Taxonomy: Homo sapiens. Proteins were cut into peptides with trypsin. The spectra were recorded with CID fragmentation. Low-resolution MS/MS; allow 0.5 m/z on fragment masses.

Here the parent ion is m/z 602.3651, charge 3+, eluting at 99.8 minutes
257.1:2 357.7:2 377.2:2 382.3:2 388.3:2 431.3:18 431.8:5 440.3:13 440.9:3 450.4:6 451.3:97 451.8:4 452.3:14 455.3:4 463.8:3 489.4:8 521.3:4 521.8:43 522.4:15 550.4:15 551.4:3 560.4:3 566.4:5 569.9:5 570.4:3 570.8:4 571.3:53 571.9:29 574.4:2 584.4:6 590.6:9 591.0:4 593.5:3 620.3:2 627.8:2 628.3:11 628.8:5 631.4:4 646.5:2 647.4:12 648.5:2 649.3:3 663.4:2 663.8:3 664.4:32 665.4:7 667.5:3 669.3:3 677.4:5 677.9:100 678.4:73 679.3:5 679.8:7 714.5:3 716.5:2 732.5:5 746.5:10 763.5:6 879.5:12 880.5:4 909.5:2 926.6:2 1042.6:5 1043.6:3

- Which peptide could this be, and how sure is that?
  (tmtpro)-AAIATFYVNVK(tmtpro) 99%

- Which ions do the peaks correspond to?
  [(677.9, "b10(2+)"), (451.3, "y1"), (571.3, "b8(2+)"), (521.8, "b7(2+)"), (664.4, "y3"), (431.3, "b6-H2O(2+)"), (550.4, "y2"), (440.3, "b6(2+)"), (647.4, "y3-NH3"), (879.5, "b6"), (628.3, "b9(2+)"), (746.5, "y4-NH3"), (665.4, "y3 13C"), (763.5, "y4"), (1042.6, "b7"), (732.5, "b5"), (880.5, "b6 13C"), (631.4, "b4"), (714.5, "b5-H2O"), (551.4, "y2 13C"), (560.4, "b3"), (463.8, "y5(2+)"), (1043.6, "b7 13C"), (909.5, "y5-NH3"), (646.5, "y3-H2O"), (648.5, "y3-NH3 13C"), (926.6, "y5")]

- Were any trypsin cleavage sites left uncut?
  Zero missed sites.

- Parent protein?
  Centromere protein U (CENPU, Q71F23), residues 276 to 286.